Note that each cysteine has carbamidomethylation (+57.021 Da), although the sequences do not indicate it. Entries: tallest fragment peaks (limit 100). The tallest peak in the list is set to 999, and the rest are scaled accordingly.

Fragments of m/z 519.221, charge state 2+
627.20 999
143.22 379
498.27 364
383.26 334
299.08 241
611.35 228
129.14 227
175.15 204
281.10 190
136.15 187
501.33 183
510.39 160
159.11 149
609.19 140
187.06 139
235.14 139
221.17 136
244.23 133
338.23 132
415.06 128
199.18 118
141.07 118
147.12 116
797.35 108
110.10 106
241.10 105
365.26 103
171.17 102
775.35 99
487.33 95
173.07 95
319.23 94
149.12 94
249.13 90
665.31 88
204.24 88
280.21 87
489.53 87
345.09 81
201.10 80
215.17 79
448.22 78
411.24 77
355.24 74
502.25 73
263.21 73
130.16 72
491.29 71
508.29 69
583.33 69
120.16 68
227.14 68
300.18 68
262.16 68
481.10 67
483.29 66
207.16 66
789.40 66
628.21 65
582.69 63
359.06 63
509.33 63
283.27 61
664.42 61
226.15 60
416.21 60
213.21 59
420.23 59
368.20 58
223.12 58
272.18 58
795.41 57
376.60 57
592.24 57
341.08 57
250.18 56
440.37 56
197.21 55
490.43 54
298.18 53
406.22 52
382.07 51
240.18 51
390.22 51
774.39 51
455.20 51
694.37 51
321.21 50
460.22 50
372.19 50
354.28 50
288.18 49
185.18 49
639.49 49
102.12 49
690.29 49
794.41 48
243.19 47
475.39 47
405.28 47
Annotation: Imm-Y 136.15, y1 175.15, a2 213.21, b2-H2O 223.12, b2 241.10, b3-H2O 280.21, b3-NH3 281.10, b3 298.18, y2-NH3 321.21, y2 338.23, a4 383.26, b4 411.24, y3 498.27, prec-H2O^2 510.39, y4 627.20, y4+i 628.21, y6 797.35
Proposed peptide: (pyro)-QEGIECYR
Probability correct: 99%
PTMs: cyclisation to pyroglutamate on the N-terminus | Formula: C43H64N12O16S | Theoretical neutral mass: 1036.4284 Da | Precursor neutral mass: 1036.427 Da | Order not fixed by the main ion series: Q1-E2

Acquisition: Sample origin: Salmonella phage SPN3US. Recorded for this sample: material: cells; medium: M9CA medium with glucose. Protease for the digest: trypsin. Acquisition was done on Orbitrap Fusion Lumos. The fragment scans are low resolution (about ±0.5 m/z).